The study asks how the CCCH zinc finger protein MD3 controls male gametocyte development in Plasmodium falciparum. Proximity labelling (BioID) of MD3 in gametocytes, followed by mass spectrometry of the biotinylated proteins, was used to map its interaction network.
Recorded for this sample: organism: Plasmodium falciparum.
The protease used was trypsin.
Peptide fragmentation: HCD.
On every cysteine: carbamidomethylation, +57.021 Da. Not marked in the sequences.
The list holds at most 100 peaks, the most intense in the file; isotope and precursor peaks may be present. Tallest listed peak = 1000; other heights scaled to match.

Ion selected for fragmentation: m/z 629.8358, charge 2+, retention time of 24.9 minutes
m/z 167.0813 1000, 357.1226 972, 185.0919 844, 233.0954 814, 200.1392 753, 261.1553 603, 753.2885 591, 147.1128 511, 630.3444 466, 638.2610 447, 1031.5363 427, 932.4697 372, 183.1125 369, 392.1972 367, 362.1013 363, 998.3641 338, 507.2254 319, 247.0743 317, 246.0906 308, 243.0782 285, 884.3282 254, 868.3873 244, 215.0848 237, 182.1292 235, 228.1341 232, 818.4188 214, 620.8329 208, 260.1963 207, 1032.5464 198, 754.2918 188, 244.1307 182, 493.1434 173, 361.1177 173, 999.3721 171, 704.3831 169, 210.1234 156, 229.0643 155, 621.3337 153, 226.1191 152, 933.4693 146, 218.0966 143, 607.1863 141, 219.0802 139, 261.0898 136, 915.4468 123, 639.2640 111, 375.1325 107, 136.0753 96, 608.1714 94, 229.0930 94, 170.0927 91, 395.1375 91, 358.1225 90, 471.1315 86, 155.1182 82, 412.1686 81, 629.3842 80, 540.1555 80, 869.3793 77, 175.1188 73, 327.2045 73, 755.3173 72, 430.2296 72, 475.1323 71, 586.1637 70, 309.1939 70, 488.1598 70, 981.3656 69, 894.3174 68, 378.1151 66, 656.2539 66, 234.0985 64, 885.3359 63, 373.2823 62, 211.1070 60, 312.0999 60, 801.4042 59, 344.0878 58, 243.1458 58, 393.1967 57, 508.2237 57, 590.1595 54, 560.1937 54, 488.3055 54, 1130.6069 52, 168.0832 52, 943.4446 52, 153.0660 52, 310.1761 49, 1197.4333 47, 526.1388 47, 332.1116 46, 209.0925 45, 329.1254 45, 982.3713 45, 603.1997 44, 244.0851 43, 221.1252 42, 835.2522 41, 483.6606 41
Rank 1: QVVNNSEDILK 99%
Modifications: none
Explained intensity: 25%
Backbone bonds with an ion: 9 of 10
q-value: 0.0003
Measured neutral mass: 1257.657 Da
Order not shown by the fragments: S6-E7
Annotation:
* 147.1128 = y1
* 200.1392 = a2
* 210.1234 = b2-H2O
* 211.1070 = b2-NH3
* 228.1341 = b2
* 260.1963 = y2
* 309.1939 = b3-H2O
* 310.1761 = b3-NH3
* 327.2045 = b3
* 332.1116 = int. SED
* 373.2823 = y3
* 488.3055 = y4
* 620.8329 = precursor-H2O²⁺
* 621.3337 = precursor-H2O²⁺ M+1
* 704.3831 = y6
* 801.4042 = y7-NH3
* 818.4188 = y7
* 868.3873 = b8-H2O
* 915.4468 = y8-NH3
* 932.4697 = y8
* 933.4693 = y8 M+1
* 1031.5363 = y9
* 1032.5464 = y9 M+1
* 1130.6069 = y10
Likely also present: EMNMDMDMNK, charge 2, m/z 629.73; its peaks: b2 261.0898, y2 261.1553, b3 375.1325, y3 392.1972, y4 507.2254, y5 638.2610, y6 753.2885, y7 884.3282